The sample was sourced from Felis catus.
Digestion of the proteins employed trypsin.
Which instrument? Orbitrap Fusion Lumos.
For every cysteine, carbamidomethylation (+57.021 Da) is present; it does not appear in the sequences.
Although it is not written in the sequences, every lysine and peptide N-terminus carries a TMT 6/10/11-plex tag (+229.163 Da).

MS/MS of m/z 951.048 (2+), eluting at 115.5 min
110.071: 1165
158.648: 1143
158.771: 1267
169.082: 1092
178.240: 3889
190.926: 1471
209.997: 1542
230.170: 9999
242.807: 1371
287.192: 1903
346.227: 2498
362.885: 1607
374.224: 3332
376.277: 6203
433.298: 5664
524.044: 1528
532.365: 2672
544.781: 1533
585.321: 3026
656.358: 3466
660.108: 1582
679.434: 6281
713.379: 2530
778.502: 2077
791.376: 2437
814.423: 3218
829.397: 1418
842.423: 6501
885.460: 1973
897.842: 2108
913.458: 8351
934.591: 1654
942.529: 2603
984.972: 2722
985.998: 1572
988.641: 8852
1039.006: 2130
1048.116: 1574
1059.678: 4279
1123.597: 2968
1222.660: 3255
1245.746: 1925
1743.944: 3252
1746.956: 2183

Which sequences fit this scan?
GSPNAGEAPLVFVGK
Probability correct: 0.99

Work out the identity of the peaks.
230.170 is intact tag; 988.641 is y7; 913.458 is b8; 842.423 is b7; 679.434 is y4; 376.277 is y1; 433.298 is y2; 1059.678 is y8; 656.358 is b5; 374.224 is b2; 1222.660 is b11; 814.423 is a7; 585.321 is b4; 1123.597 is b10; 532.365 is y3; 942.529 is precursor-NH3(2+); 713.379 is b6; 346.227 is a2; 778.502 is y5; 885.460 is a8; 1245.746 is y10; 287.192 is b1

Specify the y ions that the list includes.
y1, y2, y3, y4, y5, y7, y8 and y10.

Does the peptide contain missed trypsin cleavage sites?
None.

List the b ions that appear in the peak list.
b1, b2, b4, b5, b6, b7, b8, b10 and b11.

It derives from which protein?
Cytosol aminopeptidase (LAP3, A0ABI7ZES9), residues 286 to 300.